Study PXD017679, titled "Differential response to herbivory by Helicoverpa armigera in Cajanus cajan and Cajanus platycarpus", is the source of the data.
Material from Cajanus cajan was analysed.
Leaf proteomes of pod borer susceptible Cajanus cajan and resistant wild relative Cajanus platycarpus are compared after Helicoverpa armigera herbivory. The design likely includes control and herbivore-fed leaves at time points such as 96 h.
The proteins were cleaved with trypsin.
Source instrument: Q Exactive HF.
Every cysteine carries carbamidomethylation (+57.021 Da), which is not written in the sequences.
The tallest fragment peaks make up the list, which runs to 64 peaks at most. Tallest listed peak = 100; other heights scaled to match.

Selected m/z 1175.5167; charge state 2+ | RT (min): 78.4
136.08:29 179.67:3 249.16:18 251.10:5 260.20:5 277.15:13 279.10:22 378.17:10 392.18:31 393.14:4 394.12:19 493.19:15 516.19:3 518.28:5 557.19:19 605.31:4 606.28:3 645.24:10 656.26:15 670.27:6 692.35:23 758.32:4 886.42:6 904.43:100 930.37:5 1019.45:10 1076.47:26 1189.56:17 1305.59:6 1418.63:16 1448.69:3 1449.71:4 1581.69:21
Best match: IYDYDVYNDLGDPDSSEELK
Match confidence: 99%
Alternative assignments: -
Precursor error: +0.7 ppm; Share of listed intensity explained: 91%; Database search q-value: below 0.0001; From protein: Lipoxygenase (KK1_021865, A0A151TMH0); Location: 244-263; Protein's organism: Cajanus cajan; Neutral mass: 2349.019 Da
Peak identities: immonium Y = 136.08 | a2 = 249.16 | int YD-CO = 251.10 | y2 = 260.20 | b2 = 277.15 | int YD = 279.10 | int YDV = 378.17 | b3 = 392.18 | int YND = 393.14 | int DYD = 394.12 | int DYDV = 493.19 | int PDSSE = 516.19 | y4 = 518.28 | int YDYD = 557.19 | y5 = 605.31 | int PDSSEE = 645.24 | b5 = 670.27 | y6 = 692.35 | y8-H2O = 886.42 | y8 = 904.43 | y9 = 1019.45 | y10 = 1076.47 | y11 = 1189.56 | y13 = 1418.63 | y14 = 1581.69